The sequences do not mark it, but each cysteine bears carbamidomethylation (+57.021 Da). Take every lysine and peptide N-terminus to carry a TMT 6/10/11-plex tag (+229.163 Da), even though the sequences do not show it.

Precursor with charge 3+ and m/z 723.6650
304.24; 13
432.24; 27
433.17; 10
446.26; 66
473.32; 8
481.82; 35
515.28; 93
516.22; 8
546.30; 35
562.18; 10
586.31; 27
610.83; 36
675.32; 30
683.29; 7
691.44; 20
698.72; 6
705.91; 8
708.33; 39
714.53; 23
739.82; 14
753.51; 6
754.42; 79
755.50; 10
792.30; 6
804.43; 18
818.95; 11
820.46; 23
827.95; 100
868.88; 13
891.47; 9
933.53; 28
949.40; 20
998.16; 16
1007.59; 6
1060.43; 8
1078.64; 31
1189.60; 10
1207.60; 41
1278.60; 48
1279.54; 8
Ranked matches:
- IGDAPAHAEEEEEEEER: almost certain, 99%
Modified residues: only the fixed ones
Elemental formula: C86[13C]4H138N23[15N]O38
Precursor mass error: +1.1 ppm
Intensity explained: 91%
Backbone bonds with an ion: 14 of 16
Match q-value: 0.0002
Source protein: Uncharacterized protein (PAPYR_2283, A0ABQ8UU39)
Precursor neutral mass: 2167.973 Da
Residues the ladder does not order: I1-D3
Marked peaks: 304.24 is y2+; 446.26 is b7++; 481.82 is b8++; 515.28 is b3+; 516.22 is b3+ 13C; 546.30 is b9++; 562.18 is y4+; 586.31 is b4+; 610.83 is b10++; 675.32 is b11++; 683.29 is b5+; 691.44 is y5+; 708.33 is y11++; 739.82 is b12++; 754.42 is b6+; 755.50 is b6+ 13C; 792.30 is y13++; 804.43 is b13++; 818.95 is y14-H2O++; 820.46 is y6+; 827.95 is y14++; 868.88 is b14++; 891.47 is b7+; 933.53 is b15++; 949.40 is y7+; 998.16 is b16++; 1060.43 is y8-H2O+; 1078.64 is y8+; 1189.60 is y9-H2O+; 1207.60 is y9+; 1278.60 is y10+; 1279.54 is y10+ 13C

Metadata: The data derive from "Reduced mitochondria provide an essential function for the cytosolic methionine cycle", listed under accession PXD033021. Sample source (organism): Paratrimastix pyriformis. Sample details: material: cells; tmt channels: differential centrifugation subcellular fractions (LOPIT). Digest: trypsin. Tandem mass spectra were obtained on Orbitrap Fusion by means of CID fragmentation. Low-resolution MS/MS; allow 0.5 m/z on fragment masses.